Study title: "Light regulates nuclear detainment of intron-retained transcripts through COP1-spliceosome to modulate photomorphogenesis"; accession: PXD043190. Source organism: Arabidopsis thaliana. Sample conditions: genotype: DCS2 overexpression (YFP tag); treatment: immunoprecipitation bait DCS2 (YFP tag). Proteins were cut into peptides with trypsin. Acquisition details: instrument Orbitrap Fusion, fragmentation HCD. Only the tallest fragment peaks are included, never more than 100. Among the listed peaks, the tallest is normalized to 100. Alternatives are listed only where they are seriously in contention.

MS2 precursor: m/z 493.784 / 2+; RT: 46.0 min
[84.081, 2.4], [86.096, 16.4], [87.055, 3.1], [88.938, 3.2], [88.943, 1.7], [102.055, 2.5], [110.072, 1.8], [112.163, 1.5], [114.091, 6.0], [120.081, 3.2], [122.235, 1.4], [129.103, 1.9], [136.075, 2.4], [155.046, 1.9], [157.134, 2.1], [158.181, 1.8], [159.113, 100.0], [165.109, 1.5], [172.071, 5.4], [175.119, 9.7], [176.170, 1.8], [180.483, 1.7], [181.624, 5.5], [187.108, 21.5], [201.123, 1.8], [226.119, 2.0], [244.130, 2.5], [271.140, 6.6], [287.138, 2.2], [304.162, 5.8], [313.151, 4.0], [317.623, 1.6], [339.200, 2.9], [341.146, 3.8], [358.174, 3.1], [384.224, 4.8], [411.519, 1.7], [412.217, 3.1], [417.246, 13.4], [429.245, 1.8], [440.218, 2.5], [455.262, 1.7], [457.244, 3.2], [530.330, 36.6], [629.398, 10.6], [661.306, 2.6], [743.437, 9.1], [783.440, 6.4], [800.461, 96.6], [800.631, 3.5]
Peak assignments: 175.119 -> y1, 304.162 -> y2, 417.246 -> y3, 530.330 -> y4, 629.398 -> y5, 743.437 -> y6, 800.461 -> y7, 187.108 -> b2, 244.130 -> b3, 358.174 -> b4, 457.244 -> b5, 287.138 -> y2-NH3, 783.440 -> y7-NH3, 226.119 -> b3-H2O, 341.146 -> b4-NH3, 440.218 -> b5-NH3, 159.113 -> a2, 429.245 -> a5, 172.071 -> int. GN, 271.140 -> int. VGN, 384.224 -> int. GNVL, 86.096 -> imm. L/I, 87.055 -> imm. N, 102.055 -> imm. E
Top candidate: SVGNVLIER
Probability correct: 99%
Chemical formula: C42H75N13O14 | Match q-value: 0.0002 | Termini: one end was not made by the enzyme | Order taken from the database: S1-V2